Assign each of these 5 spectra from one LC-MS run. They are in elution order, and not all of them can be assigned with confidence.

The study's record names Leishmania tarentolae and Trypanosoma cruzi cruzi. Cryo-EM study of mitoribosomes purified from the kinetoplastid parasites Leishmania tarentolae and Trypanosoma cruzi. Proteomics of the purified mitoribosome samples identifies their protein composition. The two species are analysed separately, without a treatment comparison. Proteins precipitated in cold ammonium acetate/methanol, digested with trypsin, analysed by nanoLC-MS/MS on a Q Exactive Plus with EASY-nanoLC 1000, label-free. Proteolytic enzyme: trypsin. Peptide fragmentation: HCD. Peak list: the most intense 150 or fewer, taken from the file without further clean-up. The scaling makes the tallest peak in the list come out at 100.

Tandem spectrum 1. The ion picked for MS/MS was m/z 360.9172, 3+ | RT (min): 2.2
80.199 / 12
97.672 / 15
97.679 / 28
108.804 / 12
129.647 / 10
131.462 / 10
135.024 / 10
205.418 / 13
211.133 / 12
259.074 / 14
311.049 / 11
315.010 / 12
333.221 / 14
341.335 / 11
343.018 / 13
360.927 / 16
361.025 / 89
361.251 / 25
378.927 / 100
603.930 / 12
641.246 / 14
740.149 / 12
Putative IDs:
- ALVKRPLRK: 30%
- something unlisted: 70%
Interpreted peaks: 333.221: b6 2+

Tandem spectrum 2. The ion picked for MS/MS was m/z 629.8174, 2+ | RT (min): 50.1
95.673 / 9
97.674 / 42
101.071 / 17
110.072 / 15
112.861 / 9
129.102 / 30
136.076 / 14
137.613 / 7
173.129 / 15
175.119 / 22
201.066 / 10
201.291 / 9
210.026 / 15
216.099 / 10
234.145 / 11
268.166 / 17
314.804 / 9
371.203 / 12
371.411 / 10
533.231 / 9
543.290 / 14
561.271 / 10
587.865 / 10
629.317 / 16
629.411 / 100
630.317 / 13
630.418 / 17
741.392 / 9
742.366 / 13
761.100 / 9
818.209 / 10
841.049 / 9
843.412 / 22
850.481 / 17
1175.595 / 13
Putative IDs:
- QSSLTELEHSK: 90%
Molecular formula: C52H87N15O21 | Calculated mass: 1257.6201 Da | Bonds covered: 5 of 10
Interpreted peaks: 129.102: y1-H2O; 843.412: y7; 101.071: a1; 110.072: immonium H; 742.366: y6; 371.203: y3; 234.145: y2; 216.099: b2; 741.392: b7-H2O

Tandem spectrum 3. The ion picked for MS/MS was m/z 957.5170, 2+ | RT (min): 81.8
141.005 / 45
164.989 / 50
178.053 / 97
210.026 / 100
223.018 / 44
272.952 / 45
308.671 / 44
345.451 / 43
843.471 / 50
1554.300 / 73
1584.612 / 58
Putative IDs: unidentified

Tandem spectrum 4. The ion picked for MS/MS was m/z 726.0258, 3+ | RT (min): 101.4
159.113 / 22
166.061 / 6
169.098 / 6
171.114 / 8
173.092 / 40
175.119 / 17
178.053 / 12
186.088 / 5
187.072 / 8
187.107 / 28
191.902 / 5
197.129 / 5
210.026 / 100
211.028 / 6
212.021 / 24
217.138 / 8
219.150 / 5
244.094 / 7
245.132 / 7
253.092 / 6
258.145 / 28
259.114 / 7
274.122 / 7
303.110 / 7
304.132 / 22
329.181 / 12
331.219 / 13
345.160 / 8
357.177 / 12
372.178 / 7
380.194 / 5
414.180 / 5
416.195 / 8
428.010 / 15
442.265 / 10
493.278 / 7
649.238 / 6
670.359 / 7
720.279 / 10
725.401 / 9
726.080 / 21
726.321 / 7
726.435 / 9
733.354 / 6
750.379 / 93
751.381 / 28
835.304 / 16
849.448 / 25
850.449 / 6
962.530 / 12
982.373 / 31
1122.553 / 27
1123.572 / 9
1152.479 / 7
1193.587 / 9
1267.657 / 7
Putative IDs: not identified
Some peaks fit a peptide that may have been co-isolated: SVAAC[+57.0215]LVPESYVR, charge 2, m/z 725.87; its peaks: 175.119: y1; 187.107: b2; 258.145: b3; 329.181: b4; 750.379: y6; 849.448: y7; 962.530: y8

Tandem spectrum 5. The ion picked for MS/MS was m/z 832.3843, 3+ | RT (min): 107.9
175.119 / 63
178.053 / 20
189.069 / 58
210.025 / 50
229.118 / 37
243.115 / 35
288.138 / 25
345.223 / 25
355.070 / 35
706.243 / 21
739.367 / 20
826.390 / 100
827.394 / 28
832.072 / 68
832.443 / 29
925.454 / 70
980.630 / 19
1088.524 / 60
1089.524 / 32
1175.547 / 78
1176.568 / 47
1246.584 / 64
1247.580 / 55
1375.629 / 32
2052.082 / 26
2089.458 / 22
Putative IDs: none found
Some peaks fit a peptide that may have been co-isolated: GMVEASYVSC[+57.0215]AYGIR, charge 2, m/z 831.89; its peaks: 175.119: y1; 189.069: b2; 288.138: b3; 345.223: y3; 826.390: y7; 925.454: y8; 1088.524: y9; 1175.547: y10; 1246.584: y11; 1375.629: y12